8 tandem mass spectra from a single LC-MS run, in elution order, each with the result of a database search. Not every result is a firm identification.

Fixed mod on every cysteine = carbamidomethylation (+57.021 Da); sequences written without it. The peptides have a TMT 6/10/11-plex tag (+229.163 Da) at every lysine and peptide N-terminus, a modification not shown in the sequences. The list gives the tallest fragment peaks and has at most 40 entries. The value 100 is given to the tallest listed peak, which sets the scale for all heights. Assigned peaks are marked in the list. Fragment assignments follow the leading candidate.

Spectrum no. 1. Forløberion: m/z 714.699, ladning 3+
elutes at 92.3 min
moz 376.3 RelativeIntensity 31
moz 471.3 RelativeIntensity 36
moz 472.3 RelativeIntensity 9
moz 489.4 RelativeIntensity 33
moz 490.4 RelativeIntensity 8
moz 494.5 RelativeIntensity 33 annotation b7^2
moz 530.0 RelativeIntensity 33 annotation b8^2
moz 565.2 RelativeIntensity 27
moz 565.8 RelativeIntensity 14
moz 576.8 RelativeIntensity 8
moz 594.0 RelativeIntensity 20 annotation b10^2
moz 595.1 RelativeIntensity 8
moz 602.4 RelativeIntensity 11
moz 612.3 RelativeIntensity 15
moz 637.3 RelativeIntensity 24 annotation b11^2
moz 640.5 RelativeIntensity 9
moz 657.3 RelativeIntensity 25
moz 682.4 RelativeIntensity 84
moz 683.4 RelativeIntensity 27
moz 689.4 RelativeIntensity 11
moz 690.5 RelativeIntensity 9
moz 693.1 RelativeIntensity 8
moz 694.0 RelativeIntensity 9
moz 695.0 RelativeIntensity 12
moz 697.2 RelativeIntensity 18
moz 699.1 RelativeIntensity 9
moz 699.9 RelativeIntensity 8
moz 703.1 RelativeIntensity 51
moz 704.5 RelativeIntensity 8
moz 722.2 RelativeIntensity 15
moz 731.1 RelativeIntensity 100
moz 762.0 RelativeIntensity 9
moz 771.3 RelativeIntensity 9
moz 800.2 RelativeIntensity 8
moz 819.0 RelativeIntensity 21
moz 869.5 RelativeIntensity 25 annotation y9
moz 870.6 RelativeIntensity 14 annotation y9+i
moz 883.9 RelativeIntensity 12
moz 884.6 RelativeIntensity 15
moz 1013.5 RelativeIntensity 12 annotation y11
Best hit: QQIDAMAAAGSPGGLEGSPR (tentative, 60%)

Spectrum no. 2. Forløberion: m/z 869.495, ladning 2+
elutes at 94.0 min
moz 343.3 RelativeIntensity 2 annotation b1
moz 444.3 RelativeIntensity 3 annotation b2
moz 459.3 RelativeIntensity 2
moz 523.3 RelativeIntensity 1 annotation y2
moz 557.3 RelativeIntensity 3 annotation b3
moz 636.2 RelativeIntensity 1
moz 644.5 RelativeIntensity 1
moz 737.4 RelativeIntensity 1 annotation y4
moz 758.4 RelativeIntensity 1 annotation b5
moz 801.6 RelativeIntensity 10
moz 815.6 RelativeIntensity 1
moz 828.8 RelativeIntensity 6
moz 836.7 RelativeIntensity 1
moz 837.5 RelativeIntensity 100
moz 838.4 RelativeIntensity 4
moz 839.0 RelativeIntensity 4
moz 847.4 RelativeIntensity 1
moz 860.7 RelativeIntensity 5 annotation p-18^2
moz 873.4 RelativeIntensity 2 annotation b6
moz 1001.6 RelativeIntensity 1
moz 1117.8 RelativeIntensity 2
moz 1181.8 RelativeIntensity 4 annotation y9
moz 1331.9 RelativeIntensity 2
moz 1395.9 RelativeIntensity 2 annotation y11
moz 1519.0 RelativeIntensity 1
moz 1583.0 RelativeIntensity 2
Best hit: ITISNDGATIM(+15.99)K (good, 90%)

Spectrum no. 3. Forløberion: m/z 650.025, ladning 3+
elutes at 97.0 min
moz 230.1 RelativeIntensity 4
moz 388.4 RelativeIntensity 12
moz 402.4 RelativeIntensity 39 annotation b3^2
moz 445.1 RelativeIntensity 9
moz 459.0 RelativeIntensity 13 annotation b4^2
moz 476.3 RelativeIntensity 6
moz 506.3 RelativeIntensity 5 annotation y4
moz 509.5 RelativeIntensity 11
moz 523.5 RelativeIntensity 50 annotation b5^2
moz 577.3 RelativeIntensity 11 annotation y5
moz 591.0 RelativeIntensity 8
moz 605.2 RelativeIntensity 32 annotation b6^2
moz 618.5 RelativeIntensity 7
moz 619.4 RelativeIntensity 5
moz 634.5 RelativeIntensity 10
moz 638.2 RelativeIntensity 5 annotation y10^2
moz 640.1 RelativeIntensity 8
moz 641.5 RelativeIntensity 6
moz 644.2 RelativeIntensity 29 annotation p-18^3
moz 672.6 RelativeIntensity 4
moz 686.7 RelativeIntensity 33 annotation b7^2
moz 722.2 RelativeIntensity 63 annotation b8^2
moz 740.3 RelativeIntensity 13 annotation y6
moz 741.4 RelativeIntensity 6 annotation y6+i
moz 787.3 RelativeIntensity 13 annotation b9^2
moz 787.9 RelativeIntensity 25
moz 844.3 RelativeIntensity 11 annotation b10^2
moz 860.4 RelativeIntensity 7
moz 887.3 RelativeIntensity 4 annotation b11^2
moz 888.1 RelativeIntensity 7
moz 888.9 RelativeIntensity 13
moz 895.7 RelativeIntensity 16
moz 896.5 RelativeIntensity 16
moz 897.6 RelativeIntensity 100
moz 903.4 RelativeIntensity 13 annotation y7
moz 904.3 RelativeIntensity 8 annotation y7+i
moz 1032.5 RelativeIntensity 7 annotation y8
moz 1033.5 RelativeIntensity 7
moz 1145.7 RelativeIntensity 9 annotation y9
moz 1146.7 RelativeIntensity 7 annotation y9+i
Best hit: KSEIEYYAMLSR (firm, 99%)

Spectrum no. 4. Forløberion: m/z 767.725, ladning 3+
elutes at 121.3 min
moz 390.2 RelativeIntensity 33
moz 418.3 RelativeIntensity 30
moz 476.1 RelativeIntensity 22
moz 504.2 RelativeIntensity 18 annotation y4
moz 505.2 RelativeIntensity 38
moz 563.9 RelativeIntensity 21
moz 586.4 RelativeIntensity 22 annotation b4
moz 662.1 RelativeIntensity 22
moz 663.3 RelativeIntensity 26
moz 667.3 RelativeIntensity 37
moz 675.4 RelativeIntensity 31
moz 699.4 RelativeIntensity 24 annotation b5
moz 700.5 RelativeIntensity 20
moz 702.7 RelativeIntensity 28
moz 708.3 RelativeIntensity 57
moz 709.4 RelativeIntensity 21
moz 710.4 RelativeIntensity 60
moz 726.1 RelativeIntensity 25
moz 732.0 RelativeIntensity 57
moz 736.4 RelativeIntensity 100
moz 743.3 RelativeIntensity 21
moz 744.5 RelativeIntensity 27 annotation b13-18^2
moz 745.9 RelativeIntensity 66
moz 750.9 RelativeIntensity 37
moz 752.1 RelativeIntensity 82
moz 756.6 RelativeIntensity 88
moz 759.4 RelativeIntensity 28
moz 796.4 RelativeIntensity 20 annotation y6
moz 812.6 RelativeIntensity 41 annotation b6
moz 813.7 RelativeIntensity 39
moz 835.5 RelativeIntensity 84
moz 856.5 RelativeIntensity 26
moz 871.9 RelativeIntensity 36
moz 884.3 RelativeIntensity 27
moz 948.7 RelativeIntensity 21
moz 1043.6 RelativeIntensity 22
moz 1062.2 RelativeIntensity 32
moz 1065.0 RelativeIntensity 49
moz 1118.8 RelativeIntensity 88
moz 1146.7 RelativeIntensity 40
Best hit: LSVGLIGSCTNSSYEDLTR (good, 90%)

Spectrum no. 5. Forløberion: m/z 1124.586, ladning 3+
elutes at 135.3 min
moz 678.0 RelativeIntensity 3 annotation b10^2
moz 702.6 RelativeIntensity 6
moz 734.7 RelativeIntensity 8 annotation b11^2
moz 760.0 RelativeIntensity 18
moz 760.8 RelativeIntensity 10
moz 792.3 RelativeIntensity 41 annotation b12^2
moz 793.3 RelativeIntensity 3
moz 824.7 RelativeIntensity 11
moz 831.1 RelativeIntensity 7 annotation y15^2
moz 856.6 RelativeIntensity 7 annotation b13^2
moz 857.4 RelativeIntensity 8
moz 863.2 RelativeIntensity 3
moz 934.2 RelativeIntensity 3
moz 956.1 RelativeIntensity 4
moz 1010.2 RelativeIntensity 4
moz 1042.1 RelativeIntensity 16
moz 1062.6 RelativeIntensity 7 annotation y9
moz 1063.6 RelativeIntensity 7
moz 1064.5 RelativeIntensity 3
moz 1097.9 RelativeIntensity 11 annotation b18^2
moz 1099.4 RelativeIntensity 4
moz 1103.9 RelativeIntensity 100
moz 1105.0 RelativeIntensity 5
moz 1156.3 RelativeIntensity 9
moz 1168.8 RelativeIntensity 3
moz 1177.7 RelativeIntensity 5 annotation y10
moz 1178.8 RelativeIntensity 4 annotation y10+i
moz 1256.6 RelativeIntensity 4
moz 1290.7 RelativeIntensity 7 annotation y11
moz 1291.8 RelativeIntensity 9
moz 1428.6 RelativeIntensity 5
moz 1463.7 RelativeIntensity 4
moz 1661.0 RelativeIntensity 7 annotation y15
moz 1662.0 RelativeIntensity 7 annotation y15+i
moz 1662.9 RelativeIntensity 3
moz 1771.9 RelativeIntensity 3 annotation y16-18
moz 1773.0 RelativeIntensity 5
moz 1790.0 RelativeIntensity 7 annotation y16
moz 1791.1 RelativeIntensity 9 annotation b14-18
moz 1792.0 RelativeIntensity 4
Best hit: AM(+15.99)ANRPELLLLDEPTGDLDTVNTEIVMR (good, 90%)

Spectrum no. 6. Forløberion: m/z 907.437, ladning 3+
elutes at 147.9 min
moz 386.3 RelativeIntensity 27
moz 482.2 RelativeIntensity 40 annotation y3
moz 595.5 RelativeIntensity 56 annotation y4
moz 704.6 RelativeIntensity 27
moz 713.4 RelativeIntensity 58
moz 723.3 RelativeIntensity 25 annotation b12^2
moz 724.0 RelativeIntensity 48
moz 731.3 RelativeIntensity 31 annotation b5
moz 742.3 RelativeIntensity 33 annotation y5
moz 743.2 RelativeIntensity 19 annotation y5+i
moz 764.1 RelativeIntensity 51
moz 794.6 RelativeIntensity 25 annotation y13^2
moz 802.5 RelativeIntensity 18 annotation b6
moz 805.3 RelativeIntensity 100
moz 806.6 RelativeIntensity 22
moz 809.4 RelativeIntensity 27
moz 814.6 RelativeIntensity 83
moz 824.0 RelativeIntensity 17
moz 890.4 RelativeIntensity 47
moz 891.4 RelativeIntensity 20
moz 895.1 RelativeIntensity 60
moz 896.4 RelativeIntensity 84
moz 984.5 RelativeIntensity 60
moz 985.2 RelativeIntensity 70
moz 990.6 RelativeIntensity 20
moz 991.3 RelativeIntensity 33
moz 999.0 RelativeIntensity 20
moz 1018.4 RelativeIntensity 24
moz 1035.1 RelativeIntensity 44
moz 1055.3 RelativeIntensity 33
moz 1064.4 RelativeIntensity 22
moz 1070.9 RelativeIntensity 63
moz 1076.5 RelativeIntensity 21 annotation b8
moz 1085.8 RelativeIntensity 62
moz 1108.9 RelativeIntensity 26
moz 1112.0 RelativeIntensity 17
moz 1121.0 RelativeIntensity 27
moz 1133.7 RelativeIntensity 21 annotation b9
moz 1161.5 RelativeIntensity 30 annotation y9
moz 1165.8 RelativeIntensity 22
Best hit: GILSMANCGPNTNGSQFFLCFR (good, 90%)

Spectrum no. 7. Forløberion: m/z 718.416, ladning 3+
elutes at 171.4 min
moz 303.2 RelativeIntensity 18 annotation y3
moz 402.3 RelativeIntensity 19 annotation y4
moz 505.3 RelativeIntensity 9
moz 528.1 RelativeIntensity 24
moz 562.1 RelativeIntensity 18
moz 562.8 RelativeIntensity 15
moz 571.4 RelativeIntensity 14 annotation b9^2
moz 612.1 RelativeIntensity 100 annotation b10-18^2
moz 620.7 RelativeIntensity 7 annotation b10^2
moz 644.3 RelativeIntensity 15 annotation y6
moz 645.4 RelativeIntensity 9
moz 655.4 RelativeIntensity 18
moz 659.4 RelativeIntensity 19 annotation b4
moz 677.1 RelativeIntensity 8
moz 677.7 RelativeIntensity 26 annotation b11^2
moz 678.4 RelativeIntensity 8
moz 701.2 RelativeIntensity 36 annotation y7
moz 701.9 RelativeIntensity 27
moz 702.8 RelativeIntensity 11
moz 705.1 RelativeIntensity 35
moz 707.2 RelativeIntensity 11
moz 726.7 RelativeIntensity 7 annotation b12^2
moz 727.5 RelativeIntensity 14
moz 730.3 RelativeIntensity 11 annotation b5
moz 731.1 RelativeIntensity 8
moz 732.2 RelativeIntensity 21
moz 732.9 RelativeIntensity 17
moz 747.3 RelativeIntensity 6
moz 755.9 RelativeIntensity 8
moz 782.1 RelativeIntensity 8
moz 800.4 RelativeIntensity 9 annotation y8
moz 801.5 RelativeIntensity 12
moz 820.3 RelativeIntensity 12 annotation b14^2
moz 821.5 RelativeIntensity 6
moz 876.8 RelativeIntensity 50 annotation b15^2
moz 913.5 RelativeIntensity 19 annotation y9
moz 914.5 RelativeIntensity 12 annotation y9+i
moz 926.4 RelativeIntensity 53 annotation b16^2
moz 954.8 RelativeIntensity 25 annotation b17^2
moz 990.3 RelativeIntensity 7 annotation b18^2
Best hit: MQAVAPNLSVLVGELVGAR (good, 90%)

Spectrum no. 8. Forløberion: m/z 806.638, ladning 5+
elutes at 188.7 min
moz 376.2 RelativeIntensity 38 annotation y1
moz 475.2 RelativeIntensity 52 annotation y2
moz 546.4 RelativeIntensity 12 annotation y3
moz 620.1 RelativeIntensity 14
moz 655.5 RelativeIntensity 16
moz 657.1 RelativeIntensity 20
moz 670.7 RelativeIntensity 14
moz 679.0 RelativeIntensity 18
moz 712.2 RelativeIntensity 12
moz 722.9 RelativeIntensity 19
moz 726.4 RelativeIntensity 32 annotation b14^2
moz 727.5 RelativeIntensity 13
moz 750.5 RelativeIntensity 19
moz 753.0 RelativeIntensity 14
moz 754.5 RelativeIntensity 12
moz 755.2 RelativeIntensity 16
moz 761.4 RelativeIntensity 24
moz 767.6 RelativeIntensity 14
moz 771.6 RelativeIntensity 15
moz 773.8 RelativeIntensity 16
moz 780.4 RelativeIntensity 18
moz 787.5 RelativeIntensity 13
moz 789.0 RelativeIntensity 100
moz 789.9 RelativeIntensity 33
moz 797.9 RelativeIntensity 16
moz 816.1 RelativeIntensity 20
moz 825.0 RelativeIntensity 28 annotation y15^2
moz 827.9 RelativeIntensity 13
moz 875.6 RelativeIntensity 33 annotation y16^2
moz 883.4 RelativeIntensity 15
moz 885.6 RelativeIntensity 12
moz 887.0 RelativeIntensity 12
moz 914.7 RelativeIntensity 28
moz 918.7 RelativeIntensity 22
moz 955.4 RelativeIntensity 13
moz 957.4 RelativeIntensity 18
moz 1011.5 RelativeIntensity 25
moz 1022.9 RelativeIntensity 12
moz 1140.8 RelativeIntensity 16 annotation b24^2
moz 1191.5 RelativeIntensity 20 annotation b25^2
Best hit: GGLLEGPQADAAAATAAAATAAAETGAGDSLLAGFITAVK (tentative, 60%)

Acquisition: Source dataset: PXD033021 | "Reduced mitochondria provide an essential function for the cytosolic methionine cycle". The biological source of the sample is Paratrimastix pyriformis. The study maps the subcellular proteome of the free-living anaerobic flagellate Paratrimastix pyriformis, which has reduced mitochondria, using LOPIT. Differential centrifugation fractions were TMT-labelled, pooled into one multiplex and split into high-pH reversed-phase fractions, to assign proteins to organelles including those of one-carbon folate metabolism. Differential centrifugation fractions (9 pellets plus cytosol); SP3 trypsin digestion; TMT10plex labelling; pooled and high-pH reversed-phase fractionated into 8 fractions; nanoLC on 50 cm EASY-Spray column, Orbitrap Fusion SPS-MS3. Recorded for this sample: material: cells; tmt channels: differential centrifugation subcellular fractions (LOPIT). Proteins were subjected to digestion with trypsin. Acquired on Orbitrap Fusion with CID. Fragment m/z values are accurate only to about 0.5.